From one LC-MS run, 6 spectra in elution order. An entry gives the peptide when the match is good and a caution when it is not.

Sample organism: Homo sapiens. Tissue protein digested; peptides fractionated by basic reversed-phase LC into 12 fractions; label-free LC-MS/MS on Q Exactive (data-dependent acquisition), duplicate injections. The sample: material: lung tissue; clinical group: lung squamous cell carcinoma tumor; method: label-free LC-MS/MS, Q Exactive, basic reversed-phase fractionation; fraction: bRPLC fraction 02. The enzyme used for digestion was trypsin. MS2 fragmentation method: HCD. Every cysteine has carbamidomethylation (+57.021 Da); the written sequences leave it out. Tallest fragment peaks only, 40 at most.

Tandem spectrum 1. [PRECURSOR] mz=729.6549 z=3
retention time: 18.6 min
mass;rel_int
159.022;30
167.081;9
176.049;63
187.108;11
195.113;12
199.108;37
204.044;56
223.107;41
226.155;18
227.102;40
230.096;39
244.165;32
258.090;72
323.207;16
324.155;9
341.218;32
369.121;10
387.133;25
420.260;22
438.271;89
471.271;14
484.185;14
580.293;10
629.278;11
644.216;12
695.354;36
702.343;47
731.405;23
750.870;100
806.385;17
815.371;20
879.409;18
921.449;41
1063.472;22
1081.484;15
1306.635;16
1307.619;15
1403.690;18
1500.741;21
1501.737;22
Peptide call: [Carbamyl]-CPEPCPPPKCPEPCPPPK
Certainty: very high, 99%
Assigned peaks: 176.049: a1+, 195.113: int. PP, 199.108: int. PE-CO, 204.044: b1+, 226.155: y2-H2O+, 227.102: int. PE, 230.096: int. PC-CO, 244.165: y2+, 258.090: int. PC, 323.207: y3-H2O+, 324.155: int. PEP, 341.218: y3+, 369.121: int. EPC-H2O, 387.133: int. EPC, 420.260: y4-H2O+, 438.271: y4+, 484.185: int. PEPC, 580.293: int. PPPKC, 695.354: y6+, 702.343: y12++, 750.870: y13++, 806.385: y7-H2O+, 879.409: y15++, 921.449: y8+, 1063.472: y9-H2O+, 1081.484: y9+, 1306.635: y11+, 1403.690: y12+, 1500.741: y13+, 1501.737: y13+ iso1

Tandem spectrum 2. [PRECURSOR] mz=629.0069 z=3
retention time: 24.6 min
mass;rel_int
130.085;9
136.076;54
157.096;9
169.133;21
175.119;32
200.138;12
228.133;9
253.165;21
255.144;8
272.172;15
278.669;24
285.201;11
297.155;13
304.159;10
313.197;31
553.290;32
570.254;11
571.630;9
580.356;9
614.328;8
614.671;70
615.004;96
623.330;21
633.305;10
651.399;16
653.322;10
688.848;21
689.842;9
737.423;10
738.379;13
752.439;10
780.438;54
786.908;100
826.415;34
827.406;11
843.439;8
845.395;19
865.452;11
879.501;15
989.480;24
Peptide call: [Carbamyl]-LRPVAAEVYGTERQPR
Certainty: very high, 99%
Assigned peaks: 136.076: imm(Y), 157.096: b1+, 175.119: y1+, 255.144: y2-NH3+, 272.172: y2+, 278.669: y4++, 285.201: a2+, 313.197: b2+, 553.290: y9++, 580.356: b5+, 623.330: parent-NH3+++, 651.399: b6+, 653.322: y11++, 688.848: y12++, 738.379: y13++, 752.439: a7+, 780.438: b7+, 786.908: y14++, 826.415: y7-NH3+, 843.439: y7+, 879.501: b8+, 989.480: y8-NH3+

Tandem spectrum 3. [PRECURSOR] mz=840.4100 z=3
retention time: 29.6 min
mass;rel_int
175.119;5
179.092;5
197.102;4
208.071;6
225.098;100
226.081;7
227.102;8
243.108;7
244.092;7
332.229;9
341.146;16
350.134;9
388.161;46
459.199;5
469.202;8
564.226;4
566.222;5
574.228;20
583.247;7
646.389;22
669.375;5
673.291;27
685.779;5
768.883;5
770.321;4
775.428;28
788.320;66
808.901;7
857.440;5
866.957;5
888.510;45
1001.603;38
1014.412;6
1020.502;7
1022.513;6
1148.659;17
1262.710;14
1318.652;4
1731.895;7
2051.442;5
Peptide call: SHYADVDPENQNFLLESNLGKK as its M+1 isotope
Certainty: moderate, 70%
Alternatives: SHYADVDPEN[Deamidated]QNFLLESNLGKK, very low, 10%; SHYADVDPENQ[Deamidated]NFLLESNLGKK, very low, 5%
Assigned peaks, assuming the first: 197.102: a2+, 225.098: b2+, 226.081: int. EN-H2O, 227.102: int. PE, 243.108: int. NQ, 244.092: int. EN, 332.229: y3+, 341.146: int. PEN, 350.134: int. YAD, 388.161: b3+, 459.199: b4+, 469.202: int. PENQ, 574.228: b5+, 583.247: int. PENQN, 646.389: y6+, 673.291: b6+, 685.779: b12++, 770.321: b7-H2O+, 775.428: y7+, 788.320: b7+, 857.440: y15-NH3++, 888.510: y8+, 1001.603: y9+, 1014.412: b9+, 1148.659: y10+, 1262.710: y11+

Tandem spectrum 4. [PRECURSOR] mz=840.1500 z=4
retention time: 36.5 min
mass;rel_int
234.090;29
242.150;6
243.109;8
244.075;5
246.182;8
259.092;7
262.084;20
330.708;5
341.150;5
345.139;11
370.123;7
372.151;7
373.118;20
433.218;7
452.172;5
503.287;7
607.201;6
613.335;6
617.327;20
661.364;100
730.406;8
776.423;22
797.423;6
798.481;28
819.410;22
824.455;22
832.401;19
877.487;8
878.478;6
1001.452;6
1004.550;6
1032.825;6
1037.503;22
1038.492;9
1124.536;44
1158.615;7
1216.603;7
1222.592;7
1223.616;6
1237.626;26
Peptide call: CTESEEEEVTKGKENQLQLSCFINQEVK as its M+1 isotope
Certainty: high, 90%
Assigned peaks: 234.090: a2+, 244.075: b2-H2O+, 246.182: y2+, 262.084: b2+, 372.151: int. ENQ, 373.118: b3-H2O+, 503.287: y4+, 607.201: b5+, 617.327: y5+, 730.406: y6+, 877.487: y7+, 1037.503: y8+, 1124.536: y9+, 1237.626: y10+

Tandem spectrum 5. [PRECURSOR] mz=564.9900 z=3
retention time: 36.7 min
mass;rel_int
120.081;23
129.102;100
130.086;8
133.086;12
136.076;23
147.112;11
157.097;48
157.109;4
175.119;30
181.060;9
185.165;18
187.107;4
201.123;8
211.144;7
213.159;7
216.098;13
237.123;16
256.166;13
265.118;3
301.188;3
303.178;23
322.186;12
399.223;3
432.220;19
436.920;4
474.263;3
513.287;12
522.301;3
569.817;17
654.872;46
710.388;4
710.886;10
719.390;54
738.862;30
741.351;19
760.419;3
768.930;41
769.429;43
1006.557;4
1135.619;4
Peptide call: [Carbamyl]-IVEGILKRPPDEQR
Certainty: high, 90%
Assigned peaks: 129.102: a1+, 157.097: b1+, 157.109: y1-H2O+, 175.119: y1+, 256.166: b2+, 303.178: y2+, 399.223: int. VEGI, 432.220: y3+, 436.920: y11+++, 569.817: y9++, 654.872: y11++, 710.388: y12-H2O++, 710.886: y12-NH3++, 719.390: y12++, 741.351: y6+, 760.419: y13-NH3++, 768.930: y13++, 769.429: y13++ iso1

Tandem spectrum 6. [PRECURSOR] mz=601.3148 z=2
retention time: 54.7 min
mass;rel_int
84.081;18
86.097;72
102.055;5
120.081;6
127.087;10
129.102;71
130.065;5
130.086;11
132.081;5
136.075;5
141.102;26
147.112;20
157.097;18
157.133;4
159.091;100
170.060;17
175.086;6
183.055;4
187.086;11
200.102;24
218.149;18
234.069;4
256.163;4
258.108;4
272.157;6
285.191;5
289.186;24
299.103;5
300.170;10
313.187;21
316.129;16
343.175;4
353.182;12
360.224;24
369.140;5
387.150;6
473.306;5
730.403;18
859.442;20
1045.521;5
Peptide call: [Carbamyl]-LWEEQLAAAK
Certainty: very high, 99%
Assigned peaks: 84.081: imm(K-NH3), 86.097: imm(L/I), 102.055: imm(E), 129.102: a1+, 130.086: y1-NH3+, 147.112: y1+, 157.097: b1+, 159.091: imm(W), 218.149: y2+, 256.163: int. LAA, 258.108: int. EQ, 272.157: y3-NH3+, 289.186: y3+, 313.187: int. QLA, 316.129: int. WE, 343.175: b2+, 360.224: y4+, 369.140: int. EEQ-H2O, 387.150: int. EEQ, 473.306: y5+, 730.403: y7+, 859.442: y8+, 1045.521: y9+